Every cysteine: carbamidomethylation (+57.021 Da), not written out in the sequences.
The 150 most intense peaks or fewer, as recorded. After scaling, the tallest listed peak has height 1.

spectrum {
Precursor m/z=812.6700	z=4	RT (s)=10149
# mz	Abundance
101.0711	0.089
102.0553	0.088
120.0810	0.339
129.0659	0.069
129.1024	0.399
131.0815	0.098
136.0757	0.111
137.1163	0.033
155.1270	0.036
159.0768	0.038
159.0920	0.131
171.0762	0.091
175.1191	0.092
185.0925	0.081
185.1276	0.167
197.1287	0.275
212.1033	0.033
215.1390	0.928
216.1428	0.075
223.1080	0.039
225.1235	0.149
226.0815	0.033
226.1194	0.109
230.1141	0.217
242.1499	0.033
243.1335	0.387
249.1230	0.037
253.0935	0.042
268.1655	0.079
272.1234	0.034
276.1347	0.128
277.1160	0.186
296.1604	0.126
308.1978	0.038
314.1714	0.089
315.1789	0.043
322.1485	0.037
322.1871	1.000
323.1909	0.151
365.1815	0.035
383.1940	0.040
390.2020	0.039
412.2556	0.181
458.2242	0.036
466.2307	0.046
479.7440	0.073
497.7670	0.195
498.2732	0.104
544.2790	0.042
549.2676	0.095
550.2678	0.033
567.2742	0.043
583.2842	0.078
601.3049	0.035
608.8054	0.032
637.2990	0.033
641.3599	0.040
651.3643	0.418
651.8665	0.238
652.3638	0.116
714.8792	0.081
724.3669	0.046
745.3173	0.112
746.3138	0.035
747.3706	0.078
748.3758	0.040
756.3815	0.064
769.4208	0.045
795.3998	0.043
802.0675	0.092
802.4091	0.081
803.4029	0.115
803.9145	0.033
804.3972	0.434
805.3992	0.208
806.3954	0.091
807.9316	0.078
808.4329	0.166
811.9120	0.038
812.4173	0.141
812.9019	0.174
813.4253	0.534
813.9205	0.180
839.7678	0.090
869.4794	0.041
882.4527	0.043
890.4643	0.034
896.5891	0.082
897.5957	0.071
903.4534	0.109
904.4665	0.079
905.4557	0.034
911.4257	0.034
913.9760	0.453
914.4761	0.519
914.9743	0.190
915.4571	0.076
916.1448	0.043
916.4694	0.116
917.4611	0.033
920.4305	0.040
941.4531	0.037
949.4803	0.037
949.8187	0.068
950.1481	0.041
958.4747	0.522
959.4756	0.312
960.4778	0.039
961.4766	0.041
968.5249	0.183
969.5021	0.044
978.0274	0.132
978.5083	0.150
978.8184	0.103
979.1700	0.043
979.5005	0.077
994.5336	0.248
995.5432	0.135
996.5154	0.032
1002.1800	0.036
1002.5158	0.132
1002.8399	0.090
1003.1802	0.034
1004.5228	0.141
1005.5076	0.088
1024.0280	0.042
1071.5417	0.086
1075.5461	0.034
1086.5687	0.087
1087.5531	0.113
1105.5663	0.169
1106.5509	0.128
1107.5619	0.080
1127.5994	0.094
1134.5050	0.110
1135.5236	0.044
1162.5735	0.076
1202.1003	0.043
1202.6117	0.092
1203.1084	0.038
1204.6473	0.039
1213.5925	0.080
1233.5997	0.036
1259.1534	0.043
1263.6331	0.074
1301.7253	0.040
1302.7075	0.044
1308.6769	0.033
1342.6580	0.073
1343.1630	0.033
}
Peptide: ELASTTQIDFWKPDSVTQIKPHSTVDFR isolated at M+1
Match confidence: 90%
Mods: none
Elemental formula: C146H224N38O46
Share of listed intensity explained: 47%
Bond coverage: 14 of 27
From protein: Carboxypeptidase B (CPB1, P15086)
Location: 43-70
Taxon: Homo sapiens
Order taken from the database: E1-L2, T5-I8, D9-F10, P13-D14, S15-V16, T17-I19, P21-H22, S23-D26
What each peak is: 175.1191: y1 | 322.1871: y2 | 724.3669: y6 | 958.4747: y8 | 479.7440: y8²⁺ | 1086.5687: y9 | 714.8792: y12²⁺ | 807.9316: y14²⁺ | 913.9760: y16²⁺ | 978.0274: y17²⁺ | 1202.1003: y20²⁺ | 949.4803: y24³⁺ | 978.5083: y25³⁺ | 1002.1800: y26³⁺ | 243.1335: b2 | 314.1714: b3 | 1106.5509: b10 | 905.4557: y16-NH3²⁺ | 969.5021: y17-NH3²⁺ | 225.1235: b2-H2O | 296.1604: b3-H2O | 383.1940: b4-H2O | 941.4531: b9-H2O | 102.0553: a1 | 215.1390: a2 | 812.4173: precursor⁴⁺ | 131.0815: internal AS-CO | 159.0768: internal AS | 185.1276: internal LA | 212.1033: internal TQ-H2O | 230.1141: internal TQ | 242.1499: internal QI | 315.1789: internal WK | 322.1485: internal PHS | 458.2242: internal TQID | 637.2990: internal PHSTVD | 101.0711: Imm-Q | 120.0810: Imm-F | 159.0920: Imm-W | 216.1428: a2+i | 323.1909: y2+i | 808.4329: y14²⁺+i | 914.4761: y16²⁺+i | 914.9743: y16²⁺+2i | 949.8187: y24³⁺+i | 950.1481: y24³⁺+2i | 959.4756: y8+i | 960.4778: y8+2i | 961.4766: y8+3i | 1002.5158: y26³⁺+i | 1107.5619: b10+i | 1202.6117: y20²⁺+i | 1203.1084: y20²⁺+2i

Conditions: Taxon: Homo sapiens. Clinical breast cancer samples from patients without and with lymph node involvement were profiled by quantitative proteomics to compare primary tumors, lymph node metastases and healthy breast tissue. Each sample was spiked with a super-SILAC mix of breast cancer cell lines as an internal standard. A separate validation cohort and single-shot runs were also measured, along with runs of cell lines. Enzyme used for proteolysis: trypsin. Spectra were acquired by HCD fragmentation.